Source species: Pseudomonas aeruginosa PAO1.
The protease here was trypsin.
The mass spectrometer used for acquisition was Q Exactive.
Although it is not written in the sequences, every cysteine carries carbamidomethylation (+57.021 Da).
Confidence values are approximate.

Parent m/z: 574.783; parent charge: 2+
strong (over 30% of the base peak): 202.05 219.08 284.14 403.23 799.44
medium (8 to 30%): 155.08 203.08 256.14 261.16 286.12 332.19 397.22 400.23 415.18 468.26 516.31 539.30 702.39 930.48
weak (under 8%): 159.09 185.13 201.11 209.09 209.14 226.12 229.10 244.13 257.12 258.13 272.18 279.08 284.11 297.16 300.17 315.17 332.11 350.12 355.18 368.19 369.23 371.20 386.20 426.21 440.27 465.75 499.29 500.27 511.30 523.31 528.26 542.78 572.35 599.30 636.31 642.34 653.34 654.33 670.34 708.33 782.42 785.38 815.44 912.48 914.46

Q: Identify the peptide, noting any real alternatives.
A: AM[Oxidation]MPWIAANK
Probability: 0.99
Other contenders: -

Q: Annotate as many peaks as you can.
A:
y2	261.16
y3	332.19
y4	403.23
y5	516.31
y6	702.39
y7	799.44
y7^2	400.23
y8	930.48
y8^2	465.75
b2	219.08
b3	350.12
y2-NH3	244.13
y3-NH3	315.17
y4-NH3	386.20
y5-NH3	499.29
y7-NH3	782.42
b2-CH4SO	155.08
b3-CH4SO	286.12
b3-H2O	332.11
p-CH4SO^2	542.78
int(IA)	185.13
int(MP-CO)	201.11
int(MP)	229.10
int(PW-CO)	256.14
int(AAN)	257.12
int(WI-CO)	272.18
int(M[Oxidation]M)	279.08
int(PW)	284.14
int(WI)	300.17
int(WIA)	371.20
int(PWI)	397.22
int(MPW)	415.18
int(PWIA)	468.26
int(MPWI)	528.26
int(PWIAA)	539.30
int(PWIAAN)	653.34
immonium W	159.09

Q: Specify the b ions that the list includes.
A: b2 and b3.

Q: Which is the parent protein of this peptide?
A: Ketol-acid reductoisomerase (NADP(+)) (ilvC, Q9HVA2), residues 322 to 331.

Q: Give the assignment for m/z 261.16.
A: m/z 261.16 is y2: the last 2 residues (NK), charge 1+.

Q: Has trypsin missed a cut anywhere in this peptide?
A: No missed cleavages.